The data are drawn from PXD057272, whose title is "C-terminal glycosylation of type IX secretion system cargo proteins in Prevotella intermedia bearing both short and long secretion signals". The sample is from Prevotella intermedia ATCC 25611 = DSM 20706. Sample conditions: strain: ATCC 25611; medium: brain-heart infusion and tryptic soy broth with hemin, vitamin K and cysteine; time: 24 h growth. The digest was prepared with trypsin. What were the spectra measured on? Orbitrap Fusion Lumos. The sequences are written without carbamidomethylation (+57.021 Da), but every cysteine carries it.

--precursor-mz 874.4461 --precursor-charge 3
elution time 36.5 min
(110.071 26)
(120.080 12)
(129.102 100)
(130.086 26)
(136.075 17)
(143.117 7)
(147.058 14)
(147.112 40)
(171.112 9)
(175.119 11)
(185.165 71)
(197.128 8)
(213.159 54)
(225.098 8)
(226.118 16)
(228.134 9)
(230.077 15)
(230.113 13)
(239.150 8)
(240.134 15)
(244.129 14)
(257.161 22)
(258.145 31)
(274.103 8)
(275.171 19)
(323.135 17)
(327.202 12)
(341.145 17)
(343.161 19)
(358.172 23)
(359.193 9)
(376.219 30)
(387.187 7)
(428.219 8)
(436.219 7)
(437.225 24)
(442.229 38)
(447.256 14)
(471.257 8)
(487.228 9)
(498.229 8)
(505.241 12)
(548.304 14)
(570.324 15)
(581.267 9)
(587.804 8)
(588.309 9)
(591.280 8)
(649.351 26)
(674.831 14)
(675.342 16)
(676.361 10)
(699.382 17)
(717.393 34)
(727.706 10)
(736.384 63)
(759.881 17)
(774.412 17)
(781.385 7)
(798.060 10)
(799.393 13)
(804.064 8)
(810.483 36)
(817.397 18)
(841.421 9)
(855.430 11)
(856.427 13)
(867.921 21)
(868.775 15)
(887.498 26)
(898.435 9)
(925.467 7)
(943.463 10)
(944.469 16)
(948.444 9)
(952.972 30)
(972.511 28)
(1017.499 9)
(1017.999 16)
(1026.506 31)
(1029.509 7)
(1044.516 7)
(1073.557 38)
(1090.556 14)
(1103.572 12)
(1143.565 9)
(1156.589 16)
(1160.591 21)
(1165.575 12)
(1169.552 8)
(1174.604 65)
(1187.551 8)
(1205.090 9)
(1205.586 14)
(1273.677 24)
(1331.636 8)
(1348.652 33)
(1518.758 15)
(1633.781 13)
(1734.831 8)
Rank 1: unknown
Neutral mass: 2620.316 Da